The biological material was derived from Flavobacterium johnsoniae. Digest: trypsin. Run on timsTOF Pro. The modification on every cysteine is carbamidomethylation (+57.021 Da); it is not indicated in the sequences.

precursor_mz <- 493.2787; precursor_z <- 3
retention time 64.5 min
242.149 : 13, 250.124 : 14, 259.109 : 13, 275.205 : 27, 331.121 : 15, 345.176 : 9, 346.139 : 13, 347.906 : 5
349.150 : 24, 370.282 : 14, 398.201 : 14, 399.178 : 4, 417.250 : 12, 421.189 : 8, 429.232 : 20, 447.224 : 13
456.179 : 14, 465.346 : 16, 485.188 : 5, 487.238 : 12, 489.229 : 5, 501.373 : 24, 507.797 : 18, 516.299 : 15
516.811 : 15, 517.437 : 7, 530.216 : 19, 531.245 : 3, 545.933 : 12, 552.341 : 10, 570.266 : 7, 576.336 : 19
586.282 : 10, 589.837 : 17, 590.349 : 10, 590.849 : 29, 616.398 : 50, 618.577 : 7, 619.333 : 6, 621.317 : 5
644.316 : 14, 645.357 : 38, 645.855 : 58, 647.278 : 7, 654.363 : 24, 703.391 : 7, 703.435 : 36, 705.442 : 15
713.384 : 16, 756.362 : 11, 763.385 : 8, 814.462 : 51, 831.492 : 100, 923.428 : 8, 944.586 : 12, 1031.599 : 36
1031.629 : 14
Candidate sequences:
1. GLEFSLQSDIIKK | confident, 99%
Mods: none | Calculated monoisotopic mass: 1476.8188 Da | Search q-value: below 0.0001 | Species: Flavobacterium johnsoniae | Neutral mass: 1476.814 Da
Peak identities: 275.205 = y2 | 501.373 = y4 | 616.398 = y5 | 703.435 = y6 | 831.492 = y7 | 944.586 = y8 | 1031.599 = y9 | 516.299 = y9^2 | 589.837 = y10^2 | 654.363 = y11^2 | 447.224 = b4 | 370.282 = y3-H2O | 814.462 = y7-NH3 | 507.797 = y9-NH3^2 | 645.357 = y11-H2O^2 | 645.855 = y11-NH3^2 | 242.149 = internal LQ | 331.121 = internal QSD | 429.232 = internal SDII